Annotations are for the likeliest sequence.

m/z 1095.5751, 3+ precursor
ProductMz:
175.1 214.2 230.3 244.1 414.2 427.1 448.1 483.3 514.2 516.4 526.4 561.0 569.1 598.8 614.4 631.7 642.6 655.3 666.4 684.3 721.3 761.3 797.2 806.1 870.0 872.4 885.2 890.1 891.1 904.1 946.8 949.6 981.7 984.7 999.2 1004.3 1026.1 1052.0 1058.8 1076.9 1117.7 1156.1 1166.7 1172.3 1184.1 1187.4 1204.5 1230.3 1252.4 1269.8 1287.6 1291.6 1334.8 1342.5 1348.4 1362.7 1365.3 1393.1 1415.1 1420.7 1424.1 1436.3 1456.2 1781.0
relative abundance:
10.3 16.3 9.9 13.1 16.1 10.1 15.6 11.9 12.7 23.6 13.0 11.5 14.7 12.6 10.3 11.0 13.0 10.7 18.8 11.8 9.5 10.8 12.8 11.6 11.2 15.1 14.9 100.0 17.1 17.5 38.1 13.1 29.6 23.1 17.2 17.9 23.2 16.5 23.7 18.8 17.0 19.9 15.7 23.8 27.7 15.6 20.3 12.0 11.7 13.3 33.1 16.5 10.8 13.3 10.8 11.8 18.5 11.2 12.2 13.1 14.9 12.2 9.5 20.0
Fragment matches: 175.1 y1 +R; 514.2 y4 +LLL; 806.1 y15^2; 890.1 y17^2 +PA; 946.8 y18^2 +L; 631.7 y18^3; 655.3 y19^3 +A; 684.3 y20^3 +S; 1362.7 y27^2; 1436.3 y28^2 +F; 414.2 b4; 1342.5 b27^2; 1052.0 b22-H2O^2
Rank 1: VANEFGSSQSEVSALPASQGSSTVHILSLLLR - probable
Mods: none
Formula: C142H234N40O49
Theoretical neutral mass: 3283.7048 Da
Error: -0.4 ppm
Intensity explained: 25%
Bonds covered: 10 of 31
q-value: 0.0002
Precursor neutral mass: 3283.703 Da
Order not shown by the fragments: V1-E4, G6-V12, P16-A17, S18-L27

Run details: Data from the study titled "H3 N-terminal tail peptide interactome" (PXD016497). Sample origin: Xenopus laevis. Recorded for this sample: material: egg extract; extract: biotinylated H3.3 N-terminal tail peptide pull-down, streptavidin beads. enzyme=trypsin. MS instrument: Orbitrap Fusion | fragmentation: HCD. MS2 resolution: low (0.5 m/z tolerance).